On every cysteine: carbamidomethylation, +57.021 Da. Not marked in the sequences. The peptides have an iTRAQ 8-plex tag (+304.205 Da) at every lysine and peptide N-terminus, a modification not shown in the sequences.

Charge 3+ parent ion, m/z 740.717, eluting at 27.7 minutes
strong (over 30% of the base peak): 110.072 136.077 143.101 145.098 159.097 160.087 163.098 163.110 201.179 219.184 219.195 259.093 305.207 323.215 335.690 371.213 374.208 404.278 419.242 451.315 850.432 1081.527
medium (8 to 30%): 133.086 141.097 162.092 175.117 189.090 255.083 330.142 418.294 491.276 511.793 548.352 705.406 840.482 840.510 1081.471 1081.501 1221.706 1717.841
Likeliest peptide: IHDAVVTVPAYFNDAQR
Assignment confidence: high, 90%
Formula: C93[13C]7H154N27[15N]O29; Bonds covered: 7 of 16; Residues the ladder does not order: H2-D3, V6-V8, P9-D14, A15-Q16
Peak labels: 110.072 immonium H | 136.077 immonium Y | 175.117 y1 | 335.690 b3++ | 371.213 b4++ | 374.208 y3 | 418.294 b1 | 511.793 b7-H2O++ | 840.482 b5 | 1081.501 y9

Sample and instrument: Organism(s): Arachis hypogaea. Sample conditions: run type: fraction series; material: shell; extract: high-pH reversed-phase peptide fraction; itraq channels: mixed treatment conditions. The protease here was trypsin. MS instrument: TripleTOF 5600.